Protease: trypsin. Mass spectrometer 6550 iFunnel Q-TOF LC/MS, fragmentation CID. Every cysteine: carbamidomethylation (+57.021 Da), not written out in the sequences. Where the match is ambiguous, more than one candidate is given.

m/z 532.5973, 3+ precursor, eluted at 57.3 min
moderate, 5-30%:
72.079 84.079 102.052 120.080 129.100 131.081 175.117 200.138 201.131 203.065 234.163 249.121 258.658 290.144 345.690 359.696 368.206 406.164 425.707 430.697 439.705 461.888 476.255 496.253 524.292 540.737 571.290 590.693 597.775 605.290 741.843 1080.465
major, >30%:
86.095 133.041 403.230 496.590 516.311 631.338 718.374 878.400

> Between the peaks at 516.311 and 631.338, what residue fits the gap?
Measured gap 115.027 versus residue mass 115.027: a match to aspartate (D).

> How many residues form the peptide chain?
Length: 13 residues.

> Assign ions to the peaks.
m/z 175.117: y1 +R
m/z 290.144: y2 +D
m/z 403.230: y3 +L
m/z 516.311: y4 +L
m/z 258.658: y4²⁺
m/z 631.338: y5 +D
m/z 496.253: y8²⁺ +LCS
m/z 200.138: b2 +AK
m/z 476.255: b4 +FE
m/z 605.290: b5 +E
m/z 718.374: b6 +L
m/z 359.696: b6²⁺
m/z 878.400: b7 +C
m/z 439.705: b7²⁺
m/z 1080.465: b9 +SD
m/z 540.737: b9²⁺
m/z 430.697: b7-H2O²⁺
m/z 203.065: SD internal
m/z 84.079: imm. K-NH3
m/z 86.095: imm. L/I
m/z 120.080: imm. F
m/z 133.041: imm. C(cam)

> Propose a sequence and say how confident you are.
#1 AKFEELCSDLLDR	confident